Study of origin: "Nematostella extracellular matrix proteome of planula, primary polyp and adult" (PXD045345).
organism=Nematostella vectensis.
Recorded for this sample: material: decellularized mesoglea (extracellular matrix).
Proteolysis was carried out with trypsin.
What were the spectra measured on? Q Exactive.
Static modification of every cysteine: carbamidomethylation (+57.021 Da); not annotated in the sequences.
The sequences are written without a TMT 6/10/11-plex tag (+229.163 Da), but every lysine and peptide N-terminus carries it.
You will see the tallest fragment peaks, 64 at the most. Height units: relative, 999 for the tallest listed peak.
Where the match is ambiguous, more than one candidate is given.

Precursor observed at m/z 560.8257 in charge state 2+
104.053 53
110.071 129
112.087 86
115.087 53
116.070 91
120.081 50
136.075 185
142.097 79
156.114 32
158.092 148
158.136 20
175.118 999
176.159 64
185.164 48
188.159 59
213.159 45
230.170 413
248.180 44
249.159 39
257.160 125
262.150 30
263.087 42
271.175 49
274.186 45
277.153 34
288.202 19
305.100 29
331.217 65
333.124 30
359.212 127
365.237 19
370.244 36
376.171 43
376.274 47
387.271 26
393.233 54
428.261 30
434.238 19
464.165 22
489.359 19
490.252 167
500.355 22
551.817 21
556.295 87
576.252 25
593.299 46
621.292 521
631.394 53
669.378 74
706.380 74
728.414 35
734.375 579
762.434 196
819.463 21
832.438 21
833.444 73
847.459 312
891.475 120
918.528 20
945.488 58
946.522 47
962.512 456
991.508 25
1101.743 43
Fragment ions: 104.053 (Imm-M), 112.087 (Imm-R-NH3), 158.092 (y1-NH3), 175.118 (y1), 185.164 (IV-CO internal), 213.159 (IV internal), 230.170 (cleaved tag), 257.160 (y2-NH3), 263.087 (MM internal), 274.186 (y2), 331.217 (a1), 359.212 (b1), 370.244 (y3-NH3), 376.171 (MMI internal), 387.271 (y3), 490.252 (b2), 500.355 (y4), 551.817 (precursor-H2O(2+)), 593.299 (a3), 621.292 (b3), 631.394 (y5), 706.380 (a4), 734.375 (b4), 762.434 (y6), 819.463 (a5), 847.459 (b5), 918.528 (a6), 946.522 (b6)
Potential peptides:
1. EMMIIVR [very high, 99%]
Share of listed intensity explained: 66% | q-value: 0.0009 | Protein: Uncharacterized protein (NEMVEDRAFT_v1g238064, A7RGF1) | Neutral mass: 1119.637 Da | Order not shown by the fragments: none